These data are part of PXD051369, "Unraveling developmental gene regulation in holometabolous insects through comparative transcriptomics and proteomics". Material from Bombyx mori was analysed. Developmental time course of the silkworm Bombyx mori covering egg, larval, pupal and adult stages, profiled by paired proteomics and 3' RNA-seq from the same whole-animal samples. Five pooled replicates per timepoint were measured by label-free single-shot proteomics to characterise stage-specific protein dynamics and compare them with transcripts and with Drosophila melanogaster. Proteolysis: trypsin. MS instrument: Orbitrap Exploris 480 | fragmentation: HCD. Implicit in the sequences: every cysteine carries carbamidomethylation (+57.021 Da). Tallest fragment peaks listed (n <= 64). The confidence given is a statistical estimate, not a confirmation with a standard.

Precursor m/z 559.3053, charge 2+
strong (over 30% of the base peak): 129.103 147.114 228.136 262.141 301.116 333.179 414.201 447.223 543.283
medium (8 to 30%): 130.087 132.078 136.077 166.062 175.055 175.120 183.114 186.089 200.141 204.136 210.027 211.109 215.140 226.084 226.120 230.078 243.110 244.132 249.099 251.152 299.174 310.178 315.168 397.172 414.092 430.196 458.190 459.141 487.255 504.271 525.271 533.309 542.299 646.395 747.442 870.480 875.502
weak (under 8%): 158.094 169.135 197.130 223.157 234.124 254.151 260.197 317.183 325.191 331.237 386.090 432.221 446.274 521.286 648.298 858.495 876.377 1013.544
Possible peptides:
#1 NQQTLSTVAR, probability 90%
Modified residues: none | Precursor error: +6.5 ppm | Bonds covered: 6 of 9 | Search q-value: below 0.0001 | Source protein: Translin-associated protein X (A0A8R2AMR5) | Residues: 14-23 | Measured neutral mass: 1116.596 Da
Assigned peaks:
875.50  y8
747.44  y7
533.31  y5
175.12  y1
646.40  y6
243.11  b2
226.08  b2-NH3
446.27  y4
158.09  y1-NH3